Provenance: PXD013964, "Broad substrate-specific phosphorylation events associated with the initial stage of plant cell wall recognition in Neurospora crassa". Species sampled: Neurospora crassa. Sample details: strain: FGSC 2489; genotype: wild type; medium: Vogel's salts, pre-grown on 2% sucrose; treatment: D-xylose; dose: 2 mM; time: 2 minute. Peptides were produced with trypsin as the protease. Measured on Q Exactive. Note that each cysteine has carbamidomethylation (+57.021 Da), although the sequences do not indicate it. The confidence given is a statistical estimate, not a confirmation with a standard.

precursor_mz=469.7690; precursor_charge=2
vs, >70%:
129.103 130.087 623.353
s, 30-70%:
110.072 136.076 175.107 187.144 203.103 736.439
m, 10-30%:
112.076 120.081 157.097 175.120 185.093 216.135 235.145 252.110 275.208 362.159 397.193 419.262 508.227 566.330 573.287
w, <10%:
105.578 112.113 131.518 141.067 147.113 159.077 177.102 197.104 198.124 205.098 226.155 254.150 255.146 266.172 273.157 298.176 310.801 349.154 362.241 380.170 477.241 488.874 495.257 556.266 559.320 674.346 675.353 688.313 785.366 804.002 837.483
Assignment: TTIGFGSKK - secure, 99%
Mods: none
Elemental formula: C42H71N11O13
Share of listed intensity explained: 64%
Cleavages seen: 8 of 8
Order taken from the database: none
Marked peaks: [(120.081, "imm. F"), (129.103, "y1-H2O"), (130.087, "y1-NH3"), (147.113, "y1"), (175.107, "a2"), (177.102, "internal-GF-CO"), (185.093, "b2-H2O"), (198.124, "internal-SK-H2O"), (203.103, "b2"), (205.098, "internal-GF"), (216.135, "internal-SK"), (255.146, "internal-GSK-H2O"), (273.157, "internal-GSK"), (275.208, "y2"), (298.176, "b3-H2O"), (349.154, "internal-GFGS"), (362.241, "y3"), (419.262, "y4"), (566.330, "y5"), (623.353, "y6"), (736.439, "y7"), (837.483, "y8")]